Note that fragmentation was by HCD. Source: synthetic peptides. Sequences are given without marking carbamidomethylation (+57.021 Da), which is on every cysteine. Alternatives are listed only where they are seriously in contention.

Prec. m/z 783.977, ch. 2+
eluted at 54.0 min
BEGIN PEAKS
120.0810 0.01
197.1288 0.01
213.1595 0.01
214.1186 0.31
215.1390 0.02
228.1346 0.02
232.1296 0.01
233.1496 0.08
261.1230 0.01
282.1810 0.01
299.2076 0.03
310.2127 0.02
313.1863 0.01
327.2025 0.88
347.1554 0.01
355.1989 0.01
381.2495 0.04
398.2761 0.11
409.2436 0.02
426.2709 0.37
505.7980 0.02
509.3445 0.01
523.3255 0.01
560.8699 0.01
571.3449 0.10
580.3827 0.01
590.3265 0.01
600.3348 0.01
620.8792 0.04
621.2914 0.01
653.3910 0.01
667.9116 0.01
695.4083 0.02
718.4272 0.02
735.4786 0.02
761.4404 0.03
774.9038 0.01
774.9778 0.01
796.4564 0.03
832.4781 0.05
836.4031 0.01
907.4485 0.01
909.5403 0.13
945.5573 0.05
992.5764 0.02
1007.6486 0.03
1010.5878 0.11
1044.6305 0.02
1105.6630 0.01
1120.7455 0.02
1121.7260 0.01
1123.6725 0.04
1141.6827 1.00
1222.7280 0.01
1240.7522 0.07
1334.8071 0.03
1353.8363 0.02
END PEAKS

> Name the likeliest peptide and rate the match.
VNIVPVIAKADTLTL, probability 99%

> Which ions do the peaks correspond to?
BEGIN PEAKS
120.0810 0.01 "unknown"
197.1288 0.01 "int(VP)"
213.1595 0.01 "int(IV)"
214.1186 0.31 "b2+"
215.1390 0.02 "y2-H2O+"
228.1346 0.02 "int(NI)"
232.1296 0.01 "unknown"
233.1496 0.08 "y2+"
261.1230 0.01 "unknown"
282.1810 0.01 "unknown"
299.2076 0.03 "a3+"
310.2127 0.02 "int(IVP)"
313.1863 0.01 "unknown"
327.2025 0.88 "b3+"
347.1554 0.01 "unknown"
355.1989 0.01 "unknown"
381.2495 0.04 "int(PVIA)"
398.2761 0.11 "a4+"
409.2436 0.02 "b4-NH3+"
426.2709 0.37 "b4+"
505.7980 0.02 "unknown"
509.3445 0.01 "int(PVIAK)"
523.3255 0.01 "b5+"
560.8699 0.01 "unknown"
571.3449 0.10 "y11++"
580.3827 0.01 "int(PVIAKA)"
590.3265 0.01 "unknown"
600.3348 0.01 "unknown"
620.8792 0.04 "y12++"
621.2914 0.01 "unknown"
653.3910 0.01 "unknown"
667.9116 0.01 "b13++"
695.4083 0.02 "unknown"
718.4272 0.02 "b14++"
735.4786 0.02 "b7+"
761.4404 0.03 "y7+"
774.9038 0.01 "unknown"
774.9778 0.01 "parent-H2O++"
796.4564 0.03 "unknown"
832.4781 0.05 "y8+"
836.4031 0.01 "unknown"
907.4485 0.01 "unknown"
909.5403 0.13 "unknown"
945.5573 0.05 "y9+"
992.5764 0.02 "unknown"
1007.6486 0.03 "unknown"
1010.5878 0.11 "unknown"
1044.6305 0.02 "y10+"
1105.6630 0.01 "unknown"
1120.7455 0.02 "unknown"
1121.7260 0.01 "unknown"
1123.6725 0.04 "y11-H2O+"
1141.6827 1.00 "y11+"
1222.7280 0.01 "unknown"
1240.7522 0.07 "y12+"
1334.8071 0.03 "b13+"
1353.8363 0.02 "y13+"
END PEAKS

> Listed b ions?
b2, b3, b4, b5, b7, b13 and b14.

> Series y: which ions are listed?
y2, y7, y8, y9, y10, y11, y12 and y13.

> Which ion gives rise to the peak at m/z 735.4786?
The peak at m/z 735.4786 is assigned to b7+, which represents the first 7 residues (VNIVPVI), charge 1+.

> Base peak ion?
m/z 1141.6827 is identified as y11+, representing the last 11 residues (PVIAKADTLTL), charge 1+.